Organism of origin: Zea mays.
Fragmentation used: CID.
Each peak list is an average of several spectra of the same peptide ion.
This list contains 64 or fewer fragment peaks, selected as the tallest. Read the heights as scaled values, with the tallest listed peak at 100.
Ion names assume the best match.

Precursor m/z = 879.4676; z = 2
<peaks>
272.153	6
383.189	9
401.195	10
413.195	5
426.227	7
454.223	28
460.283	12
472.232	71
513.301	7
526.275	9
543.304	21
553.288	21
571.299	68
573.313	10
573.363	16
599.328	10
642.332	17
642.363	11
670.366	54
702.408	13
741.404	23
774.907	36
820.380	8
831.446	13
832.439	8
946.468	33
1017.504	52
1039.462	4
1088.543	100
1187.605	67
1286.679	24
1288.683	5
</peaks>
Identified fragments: y4 460.283 | y5 573.363 | y6 702.408 | y7 831.446 | y8 946.468 | y9 1017.504 | y10 1088.543 | y11 1187.605 | y12 1286.679 | b3 272.153 | b4 401.195 | b5 472.232 | b6 571.299 | b7 670.366 | b8 741.404 | b4-H2O 383.189 | b5-H2O 454.223 | b6-H2O 553.288 | a6 543.304 | a7 642.363 | y7 M+1 832.439
Possible sequences:
#1 SALEAVVAADEELTALR (0.99)
Modified residues: none
Share of listed intensity explained: 85%
Order taken from the database: S1-L3, T14-R17